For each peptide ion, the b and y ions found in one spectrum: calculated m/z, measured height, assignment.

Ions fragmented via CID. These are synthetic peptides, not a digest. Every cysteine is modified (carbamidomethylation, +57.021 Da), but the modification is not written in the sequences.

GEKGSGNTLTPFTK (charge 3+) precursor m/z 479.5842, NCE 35
{187.07, 1.0} = b2,{246.64, 2.0} = y4^2,{297.17, 2.0} = y5^2,{353.71, 2.0} = y6^2,{366.17, 4.0} = b8^2,
{395.23, 3.0} = y3,{404.23, 3.0} = y7^2,{422.71, 19.0} = b9^2,{459.22, 4.0} = b5,{461.26, 4.0} = y8^2,
{473.24, 100.0} = b10^2,{492.28, 8.0} = y4,{593.33, 28.0} = y5,{595.30, 2.0} = b12^2,{625.84, 2.0} = y12^2,
{630.28, 3.0} = b7,{706.41, 4.0} = y6,{731.33, 3.0} = b8

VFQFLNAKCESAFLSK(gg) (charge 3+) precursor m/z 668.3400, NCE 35
{247.14, 16.0} = b2,{261.16, 19.0} = y1,{304.67, 1.0} = y4^2,{348.19, 35.0} = y2,{375.20, 15.0} = b3,
{461.27, 17.0} = y3,{474.77, 2.0} = b8^2,{522.27, 7.0} = b4,{528.24, 6.0} = y8^2,{554.78, 4.0} = b9^2,
{592.29, 10.0} = y9^2,{608.34, 22.0} = y4,{619.31, 17.0} = b10^2,{627.81, 12.0} = y10^2,{635.36, 27.0} = b5,
{679.38, 7.0} = y5,{684.83, 14.0} = y11^2,{698.34, 16.0} = b12^2,{741.37, 19.0} = y12^2,{749.40, 5.0} = b6,
{766.41, 15.0} = y6,{771.87, 19.0} = b13^2,{814.91, 67.0} = y13^2,{820.44, 13.0} = b7,{828.42, 16.0} = b14^2,
{871.93, 31.0} = b15^2,{878.94, 100.0} = y14^2,{895.45, 6.0} = y7,{948.53, 4.0} = b8,{952.47, 9.0} = y15^2,
{1055.48, 4.0} = y8,{1108.56, 2.0} = b9,{1368.66, 1.0} = y11

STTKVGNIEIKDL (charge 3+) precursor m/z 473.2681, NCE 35
{189.09, 7.8} = b2,{247.13, 2.0} = y2,{344.68, 2.0} = b7^2,{365.72, 7.8} = y6^2,{375.22, 5.9} = y3,
{401.23, 11.8} = b8^2,{418.23, 2.0} = b4,{422.74, 3.9} = y7^2,{451.25, 11.8} = y8^2,{465.75, 3.9} = b9^2,
{488.31, 23.5} = y4,{500.79, 2.0} = y9^2,{564.83, 5.9} = y10^2,{586.34, 3.9} = b11^2,{615.36, 100.0} = y11^2,
{617.35, 27.4} = y5,{643.85, 21.6} = b12^2,{665.88, 3.9} = y12^2,{688.36, 7.8} = b7,{730.43, 2.0} = y6,
{801.45, 2.0} = b8

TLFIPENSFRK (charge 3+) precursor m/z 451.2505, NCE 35
{215.14, 51.0} = b2,{326.18, 2.0} = y5^2,{362.21, 7.0} = b3,{439.23, 35.0} = y7^2,{475.29, 2.0} = b4,
{495.77, 39.0} = y8^2,{569.31, 100.0} = y9^2,{625.85, 5.0} = y10^2,{877.45, 3.0} = y7